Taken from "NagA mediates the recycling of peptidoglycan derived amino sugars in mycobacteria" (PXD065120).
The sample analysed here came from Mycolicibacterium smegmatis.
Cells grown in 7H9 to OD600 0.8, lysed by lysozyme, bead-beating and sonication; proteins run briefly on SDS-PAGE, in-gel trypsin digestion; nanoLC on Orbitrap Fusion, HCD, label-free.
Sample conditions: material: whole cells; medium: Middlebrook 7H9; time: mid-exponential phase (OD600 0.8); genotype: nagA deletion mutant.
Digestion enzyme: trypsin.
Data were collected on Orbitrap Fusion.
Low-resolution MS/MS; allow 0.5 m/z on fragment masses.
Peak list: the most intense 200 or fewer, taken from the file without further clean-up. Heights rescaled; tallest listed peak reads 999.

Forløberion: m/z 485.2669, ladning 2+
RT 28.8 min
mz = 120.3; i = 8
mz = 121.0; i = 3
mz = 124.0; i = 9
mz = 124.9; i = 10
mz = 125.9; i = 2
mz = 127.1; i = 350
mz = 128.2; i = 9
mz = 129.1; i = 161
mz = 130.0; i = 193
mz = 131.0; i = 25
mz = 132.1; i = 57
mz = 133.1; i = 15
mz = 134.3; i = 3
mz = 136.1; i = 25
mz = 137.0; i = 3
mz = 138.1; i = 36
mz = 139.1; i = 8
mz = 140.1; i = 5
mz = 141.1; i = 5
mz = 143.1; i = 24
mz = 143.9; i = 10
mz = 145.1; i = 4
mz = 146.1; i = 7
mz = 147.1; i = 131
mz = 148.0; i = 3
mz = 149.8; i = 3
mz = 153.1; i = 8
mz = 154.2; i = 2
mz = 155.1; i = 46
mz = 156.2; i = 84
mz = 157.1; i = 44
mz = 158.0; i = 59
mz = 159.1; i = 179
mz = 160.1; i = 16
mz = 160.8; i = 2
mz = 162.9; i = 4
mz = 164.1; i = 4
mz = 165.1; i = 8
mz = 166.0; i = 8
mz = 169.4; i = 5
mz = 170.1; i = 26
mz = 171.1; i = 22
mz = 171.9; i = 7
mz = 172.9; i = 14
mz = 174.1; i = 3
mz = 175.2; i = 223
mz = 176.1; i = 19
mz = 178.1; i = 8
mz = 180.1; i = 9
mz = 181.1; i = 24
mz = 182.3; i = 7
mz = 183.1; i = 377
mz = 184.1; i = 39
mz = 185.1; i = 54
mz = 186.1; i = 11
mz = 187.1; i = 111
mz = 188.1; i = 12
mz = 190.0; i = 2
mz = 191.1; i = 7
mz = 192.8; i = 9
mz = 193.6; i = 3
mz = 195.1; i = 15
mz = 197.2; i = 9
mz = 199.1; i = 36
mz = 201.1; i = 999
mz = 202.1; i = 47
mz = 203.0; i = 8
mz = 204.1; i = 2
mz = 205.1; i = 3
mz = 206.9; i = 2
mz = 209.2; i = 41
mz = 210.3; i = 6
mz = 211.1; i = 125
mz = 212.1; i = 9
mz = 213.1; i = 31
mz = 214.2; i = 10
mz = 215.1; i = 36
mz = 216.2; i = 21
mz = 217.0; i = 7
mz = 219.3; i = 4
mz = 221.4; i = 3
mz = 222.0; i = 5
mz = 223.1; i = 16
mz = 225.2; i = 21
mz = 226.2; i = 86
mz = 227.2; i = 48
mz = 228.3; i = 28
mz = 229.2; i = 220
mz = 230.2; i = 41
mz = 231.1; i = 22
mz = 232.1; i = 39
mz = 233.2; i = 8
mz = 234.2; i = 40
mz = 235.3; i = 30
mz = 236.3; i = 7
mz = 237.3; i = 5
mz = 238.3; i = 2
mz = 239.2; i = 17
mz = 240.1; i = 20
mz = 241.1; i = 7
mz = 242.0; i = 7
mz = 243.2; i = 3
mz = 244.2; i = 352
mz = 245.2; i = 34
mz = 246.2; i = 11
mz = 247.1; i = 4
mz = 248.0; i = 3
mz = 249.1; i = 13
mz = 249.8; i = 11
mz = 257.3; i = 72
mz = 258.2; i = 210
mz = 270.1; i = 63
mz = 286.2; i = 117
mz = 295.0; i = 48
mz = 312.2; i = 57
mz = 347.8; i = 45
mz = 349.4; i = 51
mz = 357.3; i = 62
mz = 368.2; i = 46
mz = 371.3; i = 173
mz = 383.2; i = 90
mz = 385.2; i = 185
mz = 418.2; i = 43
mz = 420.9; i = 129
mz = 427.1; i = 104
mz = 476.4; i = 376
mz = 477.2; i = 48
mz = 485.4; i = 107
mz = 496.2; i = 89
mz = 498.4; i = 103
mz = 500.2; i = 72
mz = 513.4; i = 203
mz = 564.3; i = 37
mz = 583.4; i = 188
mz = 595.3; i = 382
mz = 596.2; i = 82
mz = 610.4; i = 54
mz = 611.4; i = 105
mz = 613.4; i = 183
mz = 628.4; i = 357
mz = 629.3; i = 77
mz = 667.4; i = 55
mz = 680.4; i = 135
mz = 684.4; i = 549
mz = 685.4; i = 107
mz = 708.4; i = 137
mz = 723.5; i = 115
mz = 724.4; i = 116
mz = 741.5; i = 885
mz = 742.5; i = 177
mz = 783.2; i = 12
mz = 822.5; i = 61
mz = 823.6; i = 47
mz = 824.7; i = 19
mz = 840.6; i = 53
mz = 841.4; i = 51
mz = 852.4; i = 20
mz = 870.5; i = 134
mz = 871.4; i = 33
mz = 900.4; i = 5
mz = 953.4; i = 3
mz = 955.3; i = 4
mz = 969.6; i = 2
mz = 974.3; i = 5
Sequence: VWTSLAHR, probability 99%
Modifications: none
Formula: C44H68N14O11
Monoisotopic mass: 968.5192 Da
Precursor error: +0.0 ppm
Matched intensity: 21%
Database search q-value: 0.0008
Protein: Acyl-CoA dehydrogenase (MSMEI_6406, I7GB42)
Residues: 147-154
Peak annotations: 175.2 = y1, 312.2 = y2, 383.2 = y3, 496.2 = y4, 583.4 = y5, 684.4 = y6, 870.5 = y7, 286.2 = b2, 158.0 = y1-NH3, 667.4 = y6-NH3, 258.2 = a2, 476.4 = precursor-H2O++, 159.1 = imm W, 685.4 = y6 M+1, 871.4 = y7 M+1